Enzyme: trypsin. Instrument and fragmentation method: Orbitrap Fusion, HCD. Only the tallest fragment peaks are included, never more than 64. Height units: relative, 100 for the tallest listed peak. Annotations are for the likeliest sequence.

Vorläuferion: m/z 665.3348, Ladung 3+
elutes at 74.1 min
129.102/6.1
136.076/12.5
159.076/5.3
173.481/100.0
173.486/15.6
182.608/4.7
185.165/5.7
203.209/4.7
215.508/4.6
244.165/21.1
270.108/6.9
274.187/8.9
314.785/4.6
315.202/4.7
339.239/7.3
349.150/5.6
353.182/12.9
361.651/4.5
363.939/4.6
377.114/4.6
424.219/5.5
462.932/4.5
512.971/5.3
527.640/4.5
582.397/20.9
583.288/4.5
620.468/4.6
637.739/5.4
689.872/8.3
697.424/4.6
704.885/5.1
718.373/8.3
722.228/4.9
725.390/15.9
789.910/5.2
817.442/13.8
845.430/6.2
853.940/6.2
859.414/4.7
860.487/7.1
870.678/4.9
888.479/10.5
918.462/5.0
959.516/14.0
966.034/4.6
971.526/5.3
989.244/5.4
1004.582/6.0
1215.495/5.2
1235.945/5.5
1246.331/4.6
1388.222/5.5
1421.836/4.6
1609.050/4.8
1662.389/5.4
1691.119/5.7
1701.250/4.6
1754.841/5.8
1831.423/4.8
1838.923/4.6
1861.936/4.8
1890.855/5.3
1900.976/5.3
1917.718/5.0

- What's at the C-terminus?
  Lysine [K].

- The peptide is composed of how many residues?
  17 residues long.

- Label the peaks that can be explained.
  - y2 +PK, 244.165
- y5 +PLK, 582.397
- y6 +D, 697.424
- y7 +Y, 860.487
- y11²⁺, 689.872
- y12²⁺ +A, 725.390
- y13²⁺ +E, 789.910
- y14²⁺ +Q, 853.940
- y15²⁺ +E, 918.462
- b2 +AS, 159.076
- y1-H2O, 129.102
- y8-NH3, 971.526
- y14-NH3²⁺, 845.430
- b3-H2O, 270.108
- int. PLK, 339.239
- int. AYN, 349.150
- Y immonium, 136.076

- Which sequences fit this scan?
  ASEQEAYNLQYDPLKPK
Certainty: 99%

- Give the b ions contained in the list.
  b2.

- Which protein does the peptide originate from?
  Uncharacterized protein (CHLRE_02g113550v5, A0A2K3E348), residues 96 to 112.

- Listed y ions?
  y2, y5, y6, y7, y11, y12, y13, y14 and y15.

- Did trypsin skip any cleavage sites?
  No, none.